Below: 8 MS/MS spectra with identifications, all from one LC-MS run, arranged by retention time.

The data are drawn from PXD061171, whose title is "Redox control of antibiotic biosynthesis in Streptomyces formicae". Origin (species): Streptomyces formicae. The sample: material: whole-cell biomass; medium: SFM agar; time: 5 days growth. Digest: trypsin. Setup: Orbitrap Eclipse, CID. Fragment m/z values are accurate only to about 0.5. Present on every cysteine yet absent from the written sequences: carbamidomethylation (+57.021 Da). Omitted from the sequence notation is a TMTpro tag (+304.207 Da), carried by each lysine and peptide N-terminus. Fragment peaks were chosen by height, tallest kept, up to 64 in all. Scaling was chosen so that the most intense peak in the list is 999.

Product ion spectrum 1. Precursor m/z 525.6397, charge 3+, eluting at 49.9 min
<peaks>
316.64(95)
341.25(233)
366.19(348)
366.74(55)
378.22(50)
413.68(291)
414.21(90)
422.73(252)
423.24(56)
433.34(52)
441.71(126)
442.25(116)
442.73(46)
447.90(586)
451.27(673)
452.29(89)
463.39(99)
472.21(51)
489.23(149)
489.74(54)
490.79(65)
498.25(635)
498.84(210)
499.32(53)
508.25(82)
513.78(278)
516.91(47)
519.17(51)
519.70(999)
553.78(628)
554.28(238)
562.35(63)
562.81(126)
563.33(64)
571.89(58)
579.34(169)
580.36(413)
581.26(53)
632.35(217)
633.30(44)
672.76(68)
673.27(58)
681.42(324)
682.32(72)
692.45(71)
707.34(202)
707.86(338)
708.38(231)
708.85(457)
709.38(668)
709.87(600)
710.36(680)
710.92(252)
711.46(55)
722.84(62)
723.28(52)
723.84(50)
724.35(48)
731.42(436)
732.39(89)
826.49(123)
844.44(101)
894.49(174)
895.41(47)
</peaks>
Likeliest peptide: QAQVYTEK
ID confidence: 99%
Precursor mass error: +0.7 ppm; Intensity explained: 56%
Marked peaks: 341.25 y(3)++, 366.19 b(4)++, 413.68 y(4)-H2O++, 422.73 y(4)++, 447.90 b(5)++, 451.27 y(1), 452.29 y(1) isotope, 463.39 y(5)-H2O++, 472.21 y(5)++, 489.23 b(6)-H2O++, 498.25 b(6)++, 519.70 prec-H2O+++, 553.78 b(7)-H2O++, 562.35 y(2)-H2O, 562.81 b(7)++ or y(7)-H2O++, 571.89 y(7)++, 580.36 y(2), 581.26 y(2) isotope, 632.35 b(3), 633.30 b(3) isotope, 681.42 y(3), 682.32 y(3) isotope, 731.42 b(4), 732.39 b(4) isotope, 826.49 y(4)-H2O, 844.44 y(4), 894.49 b(5), 895.41 b(5) isotope

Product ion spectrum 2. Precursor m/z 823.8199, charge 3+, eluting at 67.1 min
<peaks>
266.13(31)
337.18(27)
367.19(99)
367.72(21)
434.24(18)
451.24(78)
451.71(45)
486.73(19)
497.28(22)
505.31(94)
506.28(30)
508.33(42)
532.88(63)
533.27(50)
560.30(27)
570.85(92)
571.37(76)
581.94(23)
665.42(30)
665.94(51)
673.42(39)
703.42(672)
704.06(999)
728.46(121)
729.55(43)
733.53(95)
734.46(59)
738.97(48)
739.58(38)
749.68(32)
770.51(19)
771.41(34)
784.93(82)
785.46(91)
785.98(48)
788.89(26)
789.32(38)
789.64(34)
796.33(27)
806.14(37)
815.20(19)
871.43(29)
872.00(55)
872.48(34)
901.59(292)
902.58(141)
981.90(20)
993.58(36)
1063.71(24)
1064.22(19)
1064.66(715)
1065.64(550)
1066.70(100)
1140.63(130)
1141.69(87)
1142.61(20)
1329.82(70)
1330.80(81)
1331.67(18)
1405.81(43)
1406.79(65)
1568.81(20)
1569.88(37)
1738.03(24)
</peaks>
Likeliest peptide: LAAPAPPAAPPAPAAPAPGAGK
ID confidence: 90%
Precursor mass error: -0.9 ppm; Intensity explained: 58%
Marked peaks: 367.19 y(5)++, 508.33 y(2), 560.30 b(3), 570.85 y(10)++, 665.42 b(12)++, 703.42 y(13)++, 728.46 b(5), 729.55 b(5) isotope, 733.53 y(5), 734.46 y(5) isotope, 738.97 y(14)++, 749.68 b(14)++, 785.46 b(15)++, 871.43 y(17)++, 901.59 y(7), 902.58 y(7) isotope, 993.58 b(8), 1064.66 b(9), 1065.64 b(9) isotope, 1140.63 y(10), 1141.69 y(10) isotope, 1329.82 b(12), 1405.81 y(13), 1568.81 b(15)

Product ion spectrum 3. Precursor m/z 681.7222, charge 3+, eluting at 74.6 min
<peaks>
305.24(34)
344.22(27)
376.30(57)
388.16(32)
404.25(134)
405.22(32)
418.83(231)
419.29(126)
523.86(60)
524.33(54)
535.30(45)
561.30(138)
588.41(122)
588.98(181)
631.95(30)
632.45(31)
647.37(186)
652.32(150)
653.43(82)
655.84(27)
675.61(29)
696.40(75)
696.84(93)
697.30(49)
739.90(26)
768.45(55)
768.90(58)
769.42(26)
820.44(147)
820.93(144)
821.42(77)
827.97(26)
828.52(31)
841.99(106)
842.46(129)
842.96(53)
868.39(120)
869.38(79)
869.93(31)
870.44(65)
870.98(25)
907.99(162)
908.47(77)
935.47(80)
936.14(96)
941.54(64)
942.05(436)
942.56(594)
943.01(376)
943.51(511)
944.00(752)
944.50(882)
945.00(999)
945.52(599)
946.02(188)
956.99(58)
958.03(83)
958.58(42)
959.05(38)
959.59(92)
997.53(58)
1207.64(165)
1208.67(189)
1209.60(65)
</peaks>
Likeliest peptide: VKPLESESGFWR
ID confidence: 90%
Precursor mass error: +0.1 ppm; Intensity explained: 19%
Marked peaks: 344.22 y(2)-NH3, 376.30 a(1), 404.25 b(1), 405.22 b(1) isotope, 418.83 b(2)++, 523.86 b(4)++, 588.41 b(5)++, 631.95 b(6)++, 652.32 y(5), 653.43 y(5) isotope, 696.84 b(7)++, 739.90 b(8)++, 768.45 b(9)++, 820.44 y(11)++, 842.46 b(10)++, 868.39 y(7), 869.38 y(7) isotope, 935.47 b(11)++, 997.53 y(8), 1207.64 y(10)

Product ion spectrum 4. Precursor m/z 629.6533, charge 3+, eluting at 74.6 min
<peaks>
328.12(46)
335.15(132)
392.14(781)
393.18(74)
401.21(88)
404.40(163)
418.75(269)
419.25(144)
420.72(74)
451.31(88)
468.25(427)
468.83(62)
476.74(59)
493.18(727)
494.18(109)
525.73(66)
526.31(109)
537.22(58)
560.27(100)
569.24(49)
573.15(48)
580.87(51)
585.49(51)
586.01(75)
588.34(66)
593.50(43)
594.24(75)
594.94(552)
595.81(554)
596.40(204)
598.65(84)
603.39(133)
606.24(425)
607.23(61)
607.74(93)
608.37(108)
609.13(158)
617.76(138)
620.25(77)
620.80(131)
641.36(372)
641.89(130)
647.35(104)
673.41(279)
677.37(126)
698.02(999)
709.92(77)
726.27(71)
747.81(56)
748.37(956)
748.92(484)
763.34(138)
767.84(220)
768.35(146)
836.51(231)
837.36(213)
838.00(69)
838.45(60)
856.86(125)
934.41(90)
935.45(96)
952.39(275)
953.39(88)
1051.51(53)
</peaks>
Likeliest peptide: VPTAYVDCALTGCR
ID confidence: 99%
Precursor mass error: +1.6 ppm; Intensity explained: 53%
Marked peaks: 335.15 y(2), 392.14 y(3), 393.18 y(3) isotope, 404.40 b(1), 419.25 y(7)++, 476.74 y(8)++, 493.18 y(4), 494.18 y(4) isotope, 588.34 y(5)-H2O, 606.24 y(5), 607.23 y(5) isotope, 607.74 y(10)++, 641.36 b(9)++, 673.41 b(4), 677.37 y(6), 698.02 b(10)++, 748.37 b(11)++, 836.51 b(5), 856.86 b(13)++, 934.41 y(8)-H2O, 935.45 b(6) or y(8)-NH3, 952.39 y(8), 953.39 y(8) isotope, 1051.51 y(9)

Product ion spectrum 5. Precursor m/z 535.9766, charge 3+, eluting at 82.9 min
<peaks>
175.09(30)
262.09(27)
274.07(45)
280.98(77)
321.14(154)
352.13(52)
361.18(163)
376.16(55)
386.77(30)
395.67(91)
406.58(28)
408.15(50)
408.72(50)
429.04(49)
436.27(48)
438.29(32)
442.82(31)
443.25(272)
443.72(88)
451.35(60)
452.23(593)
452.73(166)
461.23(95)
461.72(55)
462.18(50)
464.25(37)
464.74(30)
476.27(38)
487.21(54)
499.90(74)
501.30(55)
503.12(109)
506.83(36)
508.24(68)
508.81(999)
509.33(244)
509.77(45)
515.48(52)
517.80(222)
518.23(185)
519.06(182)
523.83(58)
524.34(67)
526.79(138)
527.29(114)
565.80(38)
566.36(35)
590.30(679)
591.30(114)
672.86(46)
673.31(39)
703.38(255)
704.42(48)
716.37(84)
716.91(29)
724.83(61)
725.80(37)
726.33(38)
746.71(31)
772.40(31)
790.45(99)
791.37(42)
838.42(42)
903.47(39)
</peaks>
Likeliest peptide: AVVDTLLGGDVSR
ID confidence: 99%
Precursor mass error: +1.3 ppm; Intensity explained: 52%
Marked peaks: 175.09 y(1), 262.09 y(2), 361.18 y(3), 376.16 b(1), 408.72 y(8)++, 443.25 b(6)-H2O++, 452.23 b(6)++, 476.27 y(4), 508.81 b(7)++, 590.30 y(6), 591.30 y(6) isotope, 703.38 y(7), 704.42 y(7) isotope, 716.37 b(12)++, 772.40 b(5)-H2O, 790.45 b(5), 791.37 b(5) isotope, 903.47 b(6)

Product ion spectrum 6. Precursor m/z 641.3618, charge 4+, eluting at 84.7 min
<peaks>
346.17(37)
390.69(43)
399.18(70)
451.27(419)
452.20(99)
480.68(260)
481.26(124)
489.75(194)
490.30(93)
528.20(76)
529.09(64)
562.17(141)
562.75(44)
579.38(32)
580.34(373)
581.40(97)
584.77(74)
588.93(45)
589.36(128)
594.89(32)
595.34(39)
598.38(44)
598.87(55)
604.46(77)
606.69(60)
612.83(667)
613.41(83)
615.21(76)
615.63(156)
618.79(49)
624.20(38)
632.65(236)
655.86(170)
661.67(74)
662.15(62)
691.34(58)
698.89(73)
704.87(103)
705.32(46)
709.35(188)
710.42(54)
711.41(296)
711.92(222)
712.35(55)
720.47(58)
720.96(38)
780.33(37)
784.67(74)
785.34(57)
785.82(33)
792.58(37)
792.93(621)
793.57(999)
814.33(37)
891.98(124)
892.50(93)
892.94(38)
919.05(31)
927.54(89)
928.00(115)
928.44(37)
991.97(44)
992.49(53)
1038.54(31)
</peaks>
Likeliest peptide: ERSYELILLYPTAEEK
ID confidence: 99%
Precursor mass error: -2.2 ppm; Intensity explained: 34%
Marked peaks: 451.27 y(1), 452.20 y(1) isotope, 489.75 y(6)++, 580.34 y(2), 581.40 y(2) isotope, 691.34 y(3)-H2O, 709.35 y(3), 710.42 y(3) isotope, 711.41 b(9)++, 780.33 y(4), 792.93 b(10)++, 891.98 b(12)++, 928.00 b(13)++, 991.97 b(14)++

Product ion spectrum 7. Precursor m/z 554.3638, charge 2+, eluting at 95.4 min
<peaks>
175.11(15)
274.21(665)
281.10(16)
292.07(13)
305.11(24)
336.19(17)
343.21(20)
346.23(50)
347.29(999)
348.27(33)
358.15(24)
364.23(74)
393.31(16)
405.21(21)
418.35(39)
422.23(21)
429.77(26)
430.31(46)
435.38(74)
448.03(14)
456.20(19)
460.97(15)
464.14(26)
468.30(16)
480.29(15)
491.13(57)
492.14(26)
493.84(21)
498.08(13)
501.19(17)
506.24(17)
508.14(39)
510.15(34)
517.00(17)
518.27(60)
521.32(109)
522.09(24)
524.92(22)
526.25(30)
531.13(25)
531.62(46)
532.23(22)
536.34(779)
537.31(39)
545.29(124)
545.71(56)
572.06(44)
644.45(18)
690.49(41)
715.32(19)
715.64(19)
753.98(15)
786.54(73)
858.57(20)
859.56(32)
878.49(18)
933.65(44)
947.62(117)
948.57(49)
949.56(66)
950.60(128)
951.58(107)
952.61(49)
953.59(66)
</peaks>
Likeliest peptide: LLLAAFR
ID confidence: 90%
Precursor mass error: -0.5 ppm; Intensity explained: 7%
Marked peaks: 305.11 y(2)-NH3, 418.35 b(1), 545.29 prec-H2O++, 690.49 y(6), 786.54 b(5), 933.65 b(6)

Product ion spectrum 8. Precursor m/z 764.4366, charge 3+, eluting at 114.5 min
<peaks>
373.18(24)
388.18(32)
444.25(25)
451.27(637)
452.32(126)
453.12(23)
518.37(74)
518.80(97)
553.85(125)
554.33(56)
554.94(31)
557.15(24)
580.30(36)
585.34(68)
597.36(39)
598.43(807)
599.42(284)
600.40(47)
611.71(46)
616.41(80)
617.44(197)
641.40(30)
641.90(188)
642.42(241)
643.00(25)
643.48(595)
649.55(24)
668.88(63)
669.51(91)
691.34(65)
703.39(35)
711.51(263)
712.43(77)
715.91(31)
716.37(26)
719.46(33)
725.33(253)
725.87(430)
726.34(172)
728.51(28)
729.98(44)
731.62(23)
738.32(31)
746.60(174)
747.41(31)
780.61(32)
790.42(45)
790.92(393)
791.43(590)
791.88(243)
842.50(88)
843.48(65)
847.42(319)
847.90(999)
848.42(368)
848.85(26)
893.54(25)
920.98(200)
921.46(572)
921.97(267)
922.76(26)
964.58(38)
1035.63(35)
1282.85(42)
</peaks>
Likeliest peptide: FNTLLAAADDLMLFK
ID confidence: 99%
Precursor mass error: -0.5 ppm; Intensity explained: 49%
Marked peaks: 451.27 y(1), 518.80 b(7)++, 553.85 b(8)++, 598.43 y(2), 599.42 y(2) isotope, 668.88 b(10)++, 711.51 y(3), 712.43 y(3) isotope, 725.87 b(11)++, 780.61 b(4), 790.92 b(12)++, 842.50 y(4), 847.90 b(13)++, 893.54 b(5), 921.46 b(14)++, 964.58 b(6), 1035.63 b(7)